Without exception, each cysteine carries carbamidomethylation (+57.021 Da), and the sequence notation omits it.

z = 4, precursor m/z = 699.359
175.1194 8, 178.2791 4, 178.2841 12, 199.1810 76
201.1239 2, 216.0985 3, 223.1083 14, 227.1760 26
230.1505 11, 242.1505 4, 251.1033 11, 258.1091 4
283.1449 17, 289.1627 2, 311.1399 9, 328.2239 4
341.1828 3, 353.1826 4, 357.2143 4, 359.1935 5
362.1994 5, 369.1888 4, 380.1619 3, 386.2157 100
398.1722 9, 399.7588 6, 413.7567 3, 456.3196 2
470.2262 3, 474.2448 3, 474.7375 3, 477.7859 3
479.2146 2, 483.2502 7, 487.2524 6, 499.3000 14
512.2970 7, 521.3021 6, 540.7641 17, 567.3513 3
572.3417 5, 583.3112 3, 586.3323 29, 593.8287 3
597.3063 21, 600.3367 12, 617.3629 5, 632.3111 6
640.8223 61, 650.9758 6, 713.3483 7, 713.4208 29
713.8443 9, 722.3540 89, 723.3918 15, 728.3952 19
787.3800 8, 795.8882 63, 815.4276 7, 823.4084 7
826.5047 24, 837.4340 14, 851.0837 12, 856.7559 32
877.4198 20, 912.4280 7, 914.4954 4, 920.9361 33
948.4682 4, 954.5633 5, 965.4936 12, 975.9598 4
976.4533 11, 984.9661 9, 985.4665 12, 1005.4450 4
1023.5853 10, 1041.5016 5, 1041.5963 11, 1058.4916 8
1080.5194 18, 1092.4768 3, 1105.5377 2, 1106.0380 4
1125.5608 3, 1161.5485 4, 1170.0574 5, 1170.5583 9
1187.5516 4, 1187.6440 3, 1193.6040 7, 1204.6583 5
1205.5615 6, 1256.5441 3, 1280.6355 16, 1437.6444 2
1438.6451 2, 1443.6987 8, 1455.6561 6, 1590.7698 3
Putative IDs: {"LITKEQIQSYFYSLDQNHSIPNR": "confident"}
Matched intensity: 87%; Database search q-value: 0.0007; Neutral mass: 2793.407 Da; Order not fixed by the main ion series: none
Fragment matches:
175.1194	y1
199.1810	a2
201.1239	int SL
216.0985	int QS
223.1083	int SY-CO
227.1760	b2
230.1505	int TK
242.1505	int QI
251.1033	int SY
258.1091	int EQ
283.1449	int YF-CO
289.1627	y2
311.1399	int YF
328.2239	b3
341.1828	int TKE-H2O
357.2143	b6 2+
359.1935	int TKE
362.1994	y6 2+
369.1888	y3-NH3
380.1619	int SYF-H2O
386.2157	y3
398.1722	int SYF
413.7567	b7 2+
456.3196	b4
474.2448	y8-H2O 2+
474.7375	y8-NH3 2+
477.7859	b8 2+
479.2146	int YSLD
483.2502	y8 2+
487.2524	int TKEQ
499.3000	y4
512.2970	b9-H2O 2+
521.3021	b9 2+
540.7641	y9 2+
567.3513	b5-H2O
586.3323	y5
593.8287	b10-H2O 2+
597.3063	y10 2+
632.3111	y11-NH3 2+
640.8223	y11 2+
713.3483	y12-H2O 2+
713.4208	b6
713.8443	y12-NH3 2+
722.3540	y12 2+
723.3918	y6
787.3800	y13-NH3 2+
795.8882	y13 2+
826.5047	b7
837.4340	y7
856.7559	y21 3+
877.4198	y14 2+
912.4280	y15-NH3 2+
920.9361	y15 2+
948.4682	y8-NH3
954.5633	b8
965.4936	y8
975.9598	y16-H2O 2+
976.4533	y16-NH3 2+
984.9661	y16 2+
985.4665	y16 2+ M+1
1023.5853	b9-H2O
1041.5016	y17 2+
1041.5963	b9
1080.5194	y9
1105.5377	y18 2+
1106.0380	y18 2+ M+1
1161.5485	y19-NH3 2+
1170.0574	y19 2+
1170.5583	y19 2+ M+1
1187.6440	b10-NH3
1193.6040	y10
1204.6583	b10
1280.6355	y11
1443.6987	y12
1590.7698	y13

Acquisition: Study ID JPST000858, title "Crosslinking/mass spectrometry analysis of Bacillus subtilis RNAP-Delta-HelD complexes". The sample: organism: Bacillus subtilis; material: purified RNA polymerase complex; genotype: RNAP from helD and rpoE (delta) deletion strain; treatment: HelD added; extract: SEC-enriched crosslinked peptides; fraction: SEC fraction 8. Protease used: trypsin. Tandem mass spectra were obtained on Orbitrap Fusion Lumos.